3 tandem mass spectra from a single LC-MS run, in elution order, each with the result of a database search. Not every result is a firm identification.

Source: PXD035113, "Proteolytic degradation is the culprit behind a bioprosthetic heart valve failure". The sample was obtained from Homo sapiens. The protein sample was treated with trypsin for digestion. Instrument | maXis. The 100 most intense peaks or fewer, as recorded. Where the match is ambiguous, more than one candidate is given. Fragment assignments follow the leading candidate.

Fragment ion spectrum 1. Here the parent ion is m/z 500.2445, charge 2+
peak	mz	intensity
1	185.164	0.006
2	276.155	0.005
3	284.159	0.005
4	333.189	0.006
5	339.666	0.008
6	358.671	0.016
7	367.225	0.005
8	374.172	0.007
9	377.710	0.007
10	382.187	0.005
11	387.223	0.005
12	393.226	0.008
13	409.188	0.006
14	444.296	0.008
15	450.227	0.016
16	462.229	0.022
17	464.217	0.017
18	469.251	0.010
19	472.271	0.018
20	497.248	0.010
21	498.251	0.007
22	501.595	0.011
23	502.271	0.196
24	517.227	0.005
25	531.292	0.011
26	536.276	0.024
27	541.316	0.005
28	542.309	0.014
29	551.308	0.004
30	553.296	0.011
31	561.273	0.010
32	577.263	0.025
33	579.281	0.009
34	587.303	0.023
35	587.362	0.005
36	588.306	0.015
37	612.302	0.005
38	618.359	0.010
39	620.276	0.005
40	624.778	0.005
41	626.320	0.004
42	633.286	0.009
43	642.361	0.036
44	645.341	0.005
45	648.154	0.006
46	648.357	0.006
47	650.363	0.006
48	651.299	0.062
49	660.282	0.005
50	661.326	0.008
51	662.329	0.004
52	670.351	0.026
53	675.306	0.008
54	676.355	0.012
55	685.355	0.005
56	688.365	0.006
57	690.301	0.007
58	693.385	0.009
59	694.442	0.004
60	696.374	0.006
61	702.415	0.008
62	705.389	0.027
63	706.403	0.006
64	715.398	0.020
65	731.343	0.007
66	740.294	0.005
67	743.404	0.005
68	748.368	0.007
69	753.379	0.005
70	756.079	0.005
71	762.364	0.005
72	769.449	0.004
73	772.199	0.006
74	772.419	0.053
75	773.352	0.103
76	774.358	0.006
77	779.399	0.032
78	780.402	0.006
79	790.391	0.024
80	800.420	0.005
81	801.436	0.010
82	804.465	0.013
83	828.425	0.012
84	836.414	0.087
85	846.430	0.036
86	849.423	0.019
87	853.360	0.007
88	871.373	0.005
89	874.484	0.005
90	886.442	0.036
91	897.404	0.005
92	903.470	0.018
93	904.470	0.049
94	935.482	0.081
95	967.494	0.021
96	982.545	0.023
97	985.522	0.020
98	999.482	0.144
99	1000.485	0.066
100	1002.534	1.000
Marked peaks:
* 276.155 = y2
* 464.217 = b4
* 536.276 = y4
* 587.303 = y5-CH4SO
* 588.306 = y5-CH4SO 13C
* 633.286 = y5-H2O
* 651.299 = y5
* 715.398 = y6-CH4SO
* 762.364 = y6-NH3
* 772.419 = y7-CH4SO
* 779.399 = y6
* 780.402 = y6 13C
* 836.414 = y7
* 999.482 = p
* 1000.485 = p 13C
Peptide matches:
- YGKDLM[Oxidation]EK - 0.80

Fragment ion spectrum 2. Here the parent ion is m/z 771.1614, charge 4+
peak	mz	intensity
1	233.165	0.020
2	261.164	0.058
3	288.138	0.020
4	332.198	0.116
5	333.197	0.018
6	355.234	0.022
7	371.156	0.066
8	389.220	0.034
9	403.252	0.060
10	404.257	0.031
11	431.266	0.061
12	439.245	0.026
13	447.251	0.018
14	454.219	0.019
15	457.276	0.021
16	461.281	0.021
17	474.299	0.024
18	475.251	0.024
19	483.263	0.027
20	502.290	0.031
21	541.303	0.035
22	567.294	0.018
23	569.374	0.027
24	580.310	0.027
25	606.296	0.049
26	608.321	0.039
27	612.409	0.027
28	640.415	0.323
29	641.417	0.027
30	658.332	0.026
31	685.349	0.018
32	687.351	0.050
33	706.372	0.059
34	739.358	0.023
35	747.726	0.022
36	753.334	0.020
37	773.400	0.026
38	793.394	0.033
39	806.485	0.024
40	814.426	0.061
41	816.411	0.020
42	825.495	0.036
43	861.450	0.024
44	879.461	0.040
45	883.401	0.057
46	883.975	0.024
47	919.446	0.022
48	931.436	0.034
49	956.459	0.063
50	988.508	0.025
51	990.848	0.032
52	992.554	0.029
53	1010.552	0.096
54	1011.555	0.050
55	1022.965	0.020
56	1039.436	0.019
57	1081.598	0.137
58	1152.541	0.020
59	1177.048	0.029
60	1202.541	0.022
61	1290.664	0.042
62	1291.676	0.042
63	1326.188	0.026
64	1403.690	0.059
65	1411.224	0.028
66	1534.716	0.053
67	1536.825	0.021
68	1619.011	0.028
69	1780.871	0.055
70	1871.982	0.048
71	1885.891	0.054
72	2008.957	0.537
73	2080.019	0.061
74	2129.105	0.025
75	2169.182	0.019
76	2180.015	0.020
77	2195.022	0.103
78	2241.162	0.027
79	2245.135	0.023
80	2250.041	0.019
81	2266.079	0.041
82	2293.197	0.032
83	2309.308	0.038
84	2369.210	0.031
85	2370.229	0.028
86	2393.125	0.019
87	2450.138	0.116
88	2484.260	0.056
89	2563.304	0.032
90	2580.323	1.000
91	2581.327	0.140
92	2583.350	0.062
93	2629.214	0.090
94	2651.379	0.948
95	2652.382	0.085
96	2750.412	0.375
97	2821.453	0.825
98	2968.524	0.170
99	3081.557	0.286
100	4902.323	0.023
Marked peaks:
* 233.165 = a2
* 261.164 = b2
* 332.198 = b3
* 389.220 = int. FAVA
* 431.266 = b4
* 580.310 = y4
* 747.726 = y19+++
* 814.426 = y6
* 1290.664 = y22++
* 1326.188 = y23++
* 1411.224 = y25++
* 2241.162 = y19
* 2369.210 = y20
* 2370.229 = y20 13C
* 2484.260 = b23-H2O
* 2563.304 = y22-NH3
* 2580.323 = y22
* 2581.327 = y22 13C
* 2651.379 = y23
* 2652.382 = y23 13C
* 2750.412 = y24
* 2821.453 = y25
* 2968.524 = y26
Peptide matches:
- LFAVAPNQN[Deamidated]LKEQGLRDIASTPHELYR - 0.50
- LFAVAPNQNLKEQ[Deamidated]GLRDIASTPHELYR - 0.15
- LFAVAPN[Deamidated]QNLKEQGLRDIASTPHELYR - 0.10
- LFAVAPNQ[Deamidated]NLKEQGLRDIASTPHELYR - 0.05

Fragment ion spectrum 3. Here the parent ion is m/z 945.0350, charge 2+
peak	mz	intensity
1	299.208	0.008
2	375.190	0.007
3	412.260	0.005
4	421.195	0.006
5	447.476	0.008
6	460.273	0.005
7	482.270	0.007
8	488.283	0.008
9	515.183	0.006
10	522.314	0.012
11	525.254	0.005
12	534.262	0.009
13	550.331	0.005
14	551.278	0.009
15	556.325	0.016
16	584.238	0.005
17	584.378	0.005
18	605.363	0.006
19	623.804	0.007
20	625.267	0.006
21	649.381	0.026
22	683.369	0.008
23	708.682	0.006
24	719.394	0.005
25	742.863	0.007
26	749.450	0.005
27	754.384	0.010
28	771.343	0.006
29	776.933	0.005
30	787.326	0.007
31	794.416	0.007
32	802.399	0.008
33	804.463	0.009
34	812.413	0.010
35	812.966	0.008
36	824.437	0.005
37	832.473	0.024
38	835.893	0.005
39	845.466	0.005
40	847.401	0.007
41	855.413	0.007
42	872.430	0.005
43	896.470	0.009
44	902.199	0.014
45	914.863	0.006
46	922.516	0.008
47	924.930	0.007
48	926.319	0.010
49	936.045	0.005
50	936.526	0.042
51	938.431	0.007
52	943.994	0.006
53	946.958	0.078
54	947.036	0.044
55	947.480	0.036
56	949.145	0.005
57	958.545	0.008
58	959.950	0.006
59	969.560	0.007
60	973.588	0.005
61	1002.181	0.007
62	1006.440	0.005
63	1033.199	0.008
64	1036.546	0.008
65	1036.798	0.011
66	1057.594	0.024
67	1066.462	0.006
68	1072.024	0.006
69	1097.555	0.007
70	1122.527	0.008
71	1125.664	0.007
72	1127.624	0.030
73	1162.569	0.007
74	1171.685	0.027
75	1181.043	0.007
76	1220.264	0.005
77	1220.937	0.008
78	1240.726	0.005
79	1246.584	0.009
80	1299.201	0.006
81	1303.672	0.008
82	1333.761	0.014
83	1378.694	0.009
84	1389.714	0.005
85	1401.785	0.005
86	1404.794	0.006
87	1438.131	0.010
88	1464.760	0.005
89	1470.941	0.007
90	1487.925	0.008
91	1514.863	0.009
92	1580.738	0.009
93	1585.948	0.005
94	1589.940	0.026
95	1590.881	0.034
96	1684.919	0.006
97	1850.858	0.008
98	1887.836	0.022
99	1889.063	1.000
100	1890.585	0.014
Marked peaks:
* 299.208 = b2
* 488.283 = y4
* 556.325 = b4
* 719.394 = b5
* 832.473 = b6
* 936.045 = p-H2O++
* 936.526 = p-NH3++
* 1057.594 = y9
* 1333.761 = y11
* 1401.785 = b11
* 1404.794 = y12
* 1514.863 = b12
* 1590.881 = y13
* 1889.063 = p
Peptide matches:
- K[Carbamidomethyl]LWAYLTINQLLAER - 0.20
- [Carbamidomethyl]-KLWAYLTINQLLAER - 0.15